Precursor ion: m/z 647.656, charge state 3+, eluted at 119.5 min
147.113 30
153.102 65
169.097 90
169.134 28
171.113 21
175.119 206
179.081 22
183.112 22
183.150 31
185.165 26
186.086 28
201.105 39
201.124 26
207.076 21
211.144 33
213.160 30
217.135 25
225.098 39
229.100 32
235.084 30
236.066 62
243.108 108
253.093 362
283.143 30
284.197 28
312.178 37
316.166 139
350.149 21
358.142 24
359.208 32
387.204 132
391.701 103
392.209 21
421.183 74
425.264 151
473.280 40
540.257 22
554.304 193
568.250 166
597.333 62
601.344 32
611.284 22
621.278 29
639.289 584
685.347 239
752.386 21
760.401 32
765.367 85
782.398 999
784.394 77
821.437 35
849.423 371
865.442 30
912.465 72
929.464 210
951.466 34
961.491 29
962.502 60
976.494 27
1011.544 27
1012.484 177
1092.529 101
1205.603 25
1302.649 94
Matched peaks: {"175.12": "y1+", "312.18": "y2+", "425.26": "y3+", "554.30": "y4+", "685.35": "y5+", "782.40": "y6+", "391.70": "y6++", "929.46": "y7+", "1092.53": "y8+", "1205.60": "y9+", "1302.65": "y10+", "253.09": "b2+", "350.15": "b3+", "421.18": "b4+", "568.25": "b5+", "639.29": "b6+", "849.42": "b8+", "1012.48": "b9+", "765.37": "y6-NH3+", "235.08": "b2-H2O+", "621.28": "b6-H2O+", "225.10": "a2+", "540.26": "a5+", "169.10": "int. PA", "183.15": "int. PL-CO", "201.11": "int. PM-CO", "211.14": "int. PL", "229.10": "int. PM", "316.17": "int. PAF", "358.14": "int. PME", "387.20": "int. PAFA"}
Suggested sequence: DHPAFAPLYFPMELHR 0.99
PTMs: none
Elemental formula: C92H129N23O22S
Calculated monoisotopic mass: 1939.9403 Da
Bond coverage: 14 of 15
Protein: Heme oxygenase 2 (HMOX2, P30519)
Protein positions: 90-105
Taxon: Homo sapiens
Neutral mass: 1939.946 Da

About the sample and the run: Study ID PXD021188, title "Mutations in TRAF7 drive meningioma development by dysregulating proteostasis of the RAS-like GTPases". The biological material was derived from Homo sapiens. Tryptic digests of meningeal cells; about 3 µg peptides on an Ultimate 3000 RSLCnano with in-house C18 column and 140 min gradient, coupled to a Q Exactive HF; data-dependent top-16 acquisition, positive mode, HCD. Sample conditions: material: primary meningeal cells; extract: tryptic digest, total proteome. The protein sample was treated with trypsin for digestion. The spectra were recorded on Q Exactive HF.